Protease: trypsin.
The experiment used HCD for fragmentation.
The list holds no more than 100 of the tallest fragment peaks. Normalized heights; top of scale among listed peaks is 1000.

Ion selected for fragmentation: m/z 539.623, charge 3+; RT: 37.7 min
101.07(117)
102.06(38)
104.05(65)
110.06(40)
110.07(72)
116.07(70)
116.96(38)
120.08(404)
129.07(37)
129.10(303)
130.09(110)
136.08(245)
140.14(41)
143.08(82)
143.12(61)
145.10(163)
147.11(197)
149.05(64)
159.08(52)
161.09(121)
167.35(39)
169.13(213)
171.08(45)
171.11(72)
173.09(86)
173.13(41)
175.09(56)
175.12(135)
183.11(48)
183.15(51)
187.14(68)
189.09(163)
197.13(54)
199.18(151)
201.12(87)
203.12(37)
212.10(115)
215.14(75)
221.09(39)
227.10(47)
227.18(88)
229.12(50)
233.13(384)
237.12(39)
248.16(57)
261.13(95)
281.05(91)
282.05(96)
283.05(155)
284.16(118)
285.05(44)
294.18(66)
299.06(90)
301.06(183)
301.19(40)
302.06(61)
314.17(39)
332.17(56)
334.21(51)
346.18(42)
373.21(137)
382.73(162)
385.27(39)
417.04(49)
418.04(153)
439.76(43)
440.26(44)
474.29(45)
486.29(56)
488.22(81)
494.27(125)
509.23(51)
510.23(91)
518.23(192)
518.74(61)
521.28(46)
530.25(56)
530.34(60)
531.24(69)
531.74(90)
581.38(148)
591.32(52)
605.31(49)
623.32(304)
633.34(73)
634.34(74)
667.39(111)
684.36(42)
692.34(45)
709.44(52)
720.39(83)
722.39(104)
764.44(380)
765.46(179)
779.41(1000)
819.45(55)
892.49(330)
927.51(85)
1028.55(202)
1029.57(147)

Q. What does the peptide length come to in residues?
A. 14 residues.

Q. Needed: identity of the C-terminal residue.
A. Arginine [R].

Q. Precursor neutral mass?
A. 1615.847 Da, obtained as 3 × (m/z − 1.00728).

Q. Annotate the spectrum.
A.
175.12,y1 +R
667.39,y5
764.44,y6 +P
382.73,y6²⁺
927.51,y7 +Y
1028.55,y8 +T
261.13,b2 +M[+15.9949]I
332.17,b3 +A
591.32,y10-NH3²⁺
634.34,y11-H2O²⁺
197.13,b2-CH4SO
233.13,a2
102.06,imm(E)
104.05,imm(M)
110.07,imm(H)
136.08,imm(Y)

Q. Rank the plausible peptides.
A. M[+15.9949]IASAVTYPHEILR
Confidence in the match: 95%
Other possibilities: none close

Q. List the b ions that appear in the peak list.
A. b2 and b3.